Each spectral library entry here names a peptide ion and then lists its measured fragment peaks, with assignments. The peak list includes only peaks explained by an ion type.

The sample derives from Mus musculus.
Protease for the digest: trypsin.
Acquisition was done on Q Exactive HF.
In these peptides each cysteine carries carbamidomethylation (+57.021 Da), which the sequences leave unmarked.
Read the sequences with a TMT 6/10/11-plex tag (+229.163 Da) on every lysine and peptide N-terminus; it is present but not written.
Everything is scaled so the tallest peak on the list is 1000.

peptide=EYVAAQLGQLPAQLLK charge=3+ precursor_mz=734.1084
  136.076  31 immonium Y
  230.170  1000 tag ion
  242.151  40 int(VAA)
  297.156  308 int(PAQ)
  313.187  27 int(AQL)
  331.219  29 a1
  359.213  120 b1
  376.276  705 y1
  410.240  95 int(QLPA)
  489.360  288 y2
  494.281  30 a2
  522.276  262 b2
  593.350  43 a3
  602.445  151 y3
  621.346  357 b3
  692.381  590 b4
  713.474  26 y4-NH3
  730.504  38 y4
  763.419  241 b5
  801.541  85 y5
  863.482  79 a6
  891.477  385 b6
  898.593  261 y6
  1061.582  95 b8
  1189.646  30 b9
Conf.: 0.99

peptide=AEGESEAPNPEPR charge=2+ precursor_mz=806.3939
  157.108  21 y1-H2O
  158.092  137 y1-NH3
  175.119  308 y1
  184.108  25 int(PN-CO)
  199.071  26 int(ES-H2O)
  199.108  19 int(PE-CO)
  212.103  269 int(PN)
  217.082  15 int(ES)
  227.102  92 int(PE)
  230.170  859 tag ion
  254.161  43 y2-H2O
  255.145  542 y2-NH3
  272.171  1000 y2
  273.212  160 a1
  283.140  22 int(APN)
  288.119  14 int(SEA)
  301.207  236 b1
  309.155  20 int(PNP)
  402.255  104 a2
  430.250  219 b2
  438.198  59 int(PNPE)
  459.275  19 a3
  481.240  89 y4-NH3
  487.271  81 b3
  498.267  114 y4
  588.318  130 a4
  595.283  57 y5-NH3
  616.313  236 b4
  675.352  21 a5
  685.335  46 b5-H2O
  703.345  135 b5
  709.362  67 y6
  763.372  16 y7-NH3
  780.400  170 y7
  797.887  19 p-NH3²⁺
  804.394  179 a6
  814.378  68 b6-H2O
  832.388  459 b6
  875.431  27 a7
  885.417  17 b7-H2O
  903.425  302 b7
  996.474  52 y9
  1086.525  20 a9
  1114.519  132 b9
  1182.540  72 y11
  1183.544  82 y11 isotope
Conf.: 0.99

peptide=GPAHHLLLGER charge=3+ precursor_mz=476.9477
  158.093  166 y1-NH3
  175.119  478 y1
  230.170  1000 tag ion
  259.197  38 a1
  284.197  42 int(LLG)
  287.135  40 y2-NH3
  287.192  209 b1
  304.162  39 y2
  344.156  138 y3-NH3
  361.183  84 y3
  364.234  18 int(HLL)
  365.203  138 b5²⁺
  384.244  95 b2
  419.251  29 y7²⁺
  421.746  29 b6²⁺
  427.287  506 a3
  455.281  625 b3
  457.240  122 y4-NH3
  474.267  149 y4
  564.345  556 a4
  570.325  38 y5-NH3
  587.351  374 y5
  592.340  682 b4
  700.435  377 y6
  837.494  95 y7
Conf.: 0.99

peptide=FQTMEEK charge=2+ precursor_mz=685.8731
  120.081  31 immonium F
  230.170  1000 tag ion
  349.243  122 a1
  376.275  191 y1
  377.238  202 b1
  477.302  54 a2
  487.308  14 y2-H2O
  505.297  148 b2
  505.318  109 y2
  578.350  58 a3
  588.333  22 b3-H2O
  606.345  119 b3
  616.349  22 y3-H2O
  634.361  81 y3
  676.868  19 p-H2O²⁺
  709.389  33 a4
  719.375  20 b4-H2O
  737.385  61 b4
  765.401  65 y4
  838.432  38 a5
  866.433  59 b5
  967.474  24 a6
  977.482  19 y6-NH3
  994.508  35 y6
  995.468  40 b6
Conf.: 0.99

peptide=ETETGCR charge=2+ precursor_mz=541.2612
  133.043  167 immonium C(cam)
  158.093  187 y1-NH3
  175.119  380 y1
  230.170  1000 tag ion
  301.096  30 int(TGC-H2O)
  318.123  140 y2-NH3
  319.107  25 int(TGC)
  331.218  220 a1
  335.150  54 y2
  359.213  320 b1
  375.145  93 y3-NH3
  392.171  69 y3
  432.265  51 a2
  460.260  152 b2
  476.192  81 y4-NH3
  493.219  237 y4
  561.309  97 a3
  571.293  33 b3-H2O
  589.303  257 b3
  622.262  29 y5
  662.356  54 a4
  672.340  34 b4-H2O
  690.350  119 b4
  723.310  148 y6
  729.361  45 b5-H2O
  747.372  118 b5
Conf.: 0.99